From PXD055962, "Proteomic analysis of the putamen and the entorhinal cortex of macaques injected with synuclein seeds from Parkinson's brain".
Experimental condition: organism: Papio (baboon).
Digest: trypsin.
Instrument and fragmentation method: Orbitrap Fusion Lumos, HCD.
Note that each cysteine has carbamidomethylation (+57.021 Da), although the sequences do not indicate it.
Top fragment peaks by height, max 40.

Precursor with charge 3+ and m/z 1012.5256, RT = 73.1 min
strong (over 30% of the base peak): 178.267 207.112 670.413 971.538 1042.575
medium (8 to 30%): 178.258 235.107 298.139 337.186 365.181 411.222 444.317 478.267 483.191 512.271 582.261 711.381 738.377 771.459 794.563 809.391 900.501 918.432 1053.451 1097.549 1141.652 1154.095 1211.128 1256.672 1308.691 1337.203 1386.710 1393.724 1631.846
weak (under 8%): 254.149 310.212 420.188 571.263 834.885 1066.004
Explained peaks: y4 444.32, y6 670.41, y7 771.46, y8 900.50, y9 971.54, y10 1042.58, y11 1141.65, y12 1256.67, y22++ 1097.55, y23++ 1154.10, y26++ 1308.69, y27++ 1337.20, b2 235.11, b4 420.19, b7-H2O 711.38, a2 207.11, int(GPV) 254.15, int(PEA) 298.14, int(PVL) 310.21, int(PEAI) 411.22
Suggested sequence: SFQGPVLIGSSHGGVNIEDVAAETPEAIIK
Posterior probability: 90%
Runners-up: none
Elemental formula: C134H215N35O45
Monoisotopic mass: 3034.5611 Da
Mass error: -2.0 ppm
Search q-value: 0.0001
Protein match: Succinate--CoA ligase [ADP-forming] subunit beta, mitochondrial (SUCLA2, A0A096NFT2)
Residues whose order the peaks leave open: S1-F2, P5-L7, G9-E18, P25-E26, A27-K30